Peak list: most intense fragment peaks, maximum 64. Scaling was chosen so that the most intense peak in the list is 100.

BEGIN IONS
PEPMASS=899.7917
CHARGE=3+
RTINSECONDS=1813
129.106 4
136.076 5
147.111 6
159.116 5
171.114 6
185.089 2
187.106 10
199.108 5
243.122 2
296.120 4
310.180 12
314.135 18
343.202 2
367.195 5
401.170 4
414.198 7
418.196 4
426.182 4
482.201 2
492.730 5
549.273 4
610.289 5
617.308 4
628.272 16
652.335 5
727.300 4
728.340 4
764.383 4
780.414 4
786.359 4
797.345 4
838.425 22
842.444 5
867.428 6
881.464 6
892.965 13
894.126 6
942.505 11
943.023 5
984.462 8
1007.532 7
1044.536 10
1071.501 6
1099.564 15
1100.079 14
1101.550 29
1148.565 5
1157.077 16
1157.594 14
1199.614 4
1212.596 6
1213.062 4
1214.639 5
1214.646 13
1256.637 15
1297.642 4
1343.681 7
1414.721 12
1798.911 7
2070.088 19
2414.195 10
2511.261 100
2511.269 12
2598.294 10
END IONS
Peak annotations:
ion	m/z
y1 +K	147.111
y2 +Y	310.180
y5 +ENV	652.335
y6 +K	780.414
y7 +T	881.464
y8 +Y	1044.536
y9 +G	1101.550
y10 +L	1214.639
y11 +E	1343.681
y12 +A	1414.721
y15(2+) +GVL	842.444
y16(2+) +T	892.965
y17(2+) +V	942.505
y19 +GE	2070.088
y20(2+) +Q	1099.564
y21(2+) +D	1157.077
y22 +T	2414.195
y23 +P	2511.261
y24 +S	2598.294
b2 +VS	187.106
b11	1071.501
y21-17(2+)	1148.565
b4-18	367.195
b6-18	610.289
b8-17	797.345
b18-18	1798.911
p-17(3+)	894.126
internal LG	171.114
internal PT	199.108
internal PTD	314.135
internal QGEV	414.198
imm(Y)	136.076
Top hit: VSPTDQGEVTGVLAELGYTKENVYK
Assignment confidence: 99%
Alternatives: n/a
Monoisotopic mass: 2696.3545 Da
Mass error: -0.5 ppm
Precursor neutral mass: 2696.353 Da
Order taken from the database: G7-E8, V12-L13, E21-V23

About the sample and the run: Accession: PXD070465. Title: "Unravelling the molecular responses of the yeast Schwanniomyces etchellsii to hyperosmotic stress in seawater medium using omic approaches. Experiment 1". Recorded for this sample: organism: Schwanniomyces etchellsii; strain: CECT 11406; material: yeast cells. Proteolysis: trypsin. Measurements were performed with TripleTOF 6600+ as the instrument.